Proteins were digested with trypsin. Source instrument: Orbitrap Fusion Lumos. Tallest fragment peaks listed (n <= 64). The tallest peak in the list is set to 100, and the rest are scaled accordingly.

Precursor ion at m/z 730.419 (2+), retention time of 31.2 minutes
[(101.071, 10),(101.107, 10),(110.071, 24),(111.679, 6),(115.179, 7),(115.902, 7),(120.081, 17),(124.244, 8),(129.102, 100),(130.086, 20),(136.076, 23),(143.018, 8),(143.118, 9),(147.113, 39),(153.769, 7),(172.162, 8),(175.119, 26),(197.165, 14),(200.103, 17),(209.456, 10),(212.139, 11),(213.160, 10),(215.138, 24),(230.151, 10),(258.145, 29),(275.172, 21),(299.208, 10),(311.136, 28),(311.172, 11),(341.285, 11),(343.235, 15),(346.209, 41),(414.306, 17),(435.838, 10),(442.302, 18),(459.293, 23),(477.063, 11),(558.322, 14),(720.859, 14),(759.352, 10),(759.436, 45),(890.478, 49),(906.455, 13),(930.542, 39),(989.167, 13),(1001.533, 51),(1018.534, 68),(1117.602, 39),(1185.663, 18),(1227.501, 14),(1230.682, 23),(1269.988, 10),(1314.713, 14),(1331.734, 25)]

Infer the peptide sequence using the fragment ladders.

At charge 2+, a precursor m/z of 730.419 gives a neutral mass of 1458.823 Da.

y series, C-terminal residue first, counted from water plus a proton (19.018):
y1 147.113: +128.095 = K
y2 275.172: +128.059 = Q
y3 346.209: +71.037 = A
y4 459.293: +113.084 = L/I
y? 759.436: +300.143 = a gap of unknown composition
y? 890.478: +131.042 = M
y? 1018.534: +128.056 = Q
y? 1117.602: +99.068 = V
y? 1230.682: +113.080 = L/I
y? 1331.734: +101.052 = T
MH+ minus the last y ion: 128.10 = K

b ladder, starting at 1.007 for a proton, read from the N-terminus:
b2 230.151: +229.144 = tentatively K + T, order unknown
b3 343.235: +113.084 = L/I
b4 442.302: +99.067 = V
b? 1001.533: +559.231 = a gap of unknown composition
b? 1185.663: +184.130 = tentatively A + L/I, order unknown
Delta mass, final b ion to full peptide (MH+ minus water): 256.16 = tentatively K + Q, order unknown

Partial sequence: KTLVQM(300.143 Da)LAQK. L is written for L/I.

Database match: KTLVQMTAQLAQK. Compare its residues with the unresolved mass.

- TAQ: calculated 300.143, observed 300.143
The peptide's calculated mass is 1458.823 Da.

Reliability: firm, 99%
What each peak is: 101.071 immonium Q, 101.107 a_1, 129.102 y_1-H2O, 130.086 y_1-NH3, 147.113 y_1, 200.103 int AQ, 212.139 b_2-H2O, 213.160 int LV, 215.138 int TL, 230.151 b_2, 258.145 y_2-NH3, 275.172 y_2, 343.235 b_3, 346.209 y_3, 414.306 a_4, 442.302 b_4, 459.293 y_4, 759.436 y_7, 890.478 y_8, 1001.533 b_9, 1018.534 y_9, 1117.602 y_10, 1185.663 b_11, 1230.682 y_11, 1314.713 y_12-NH3, 1331.734 y_12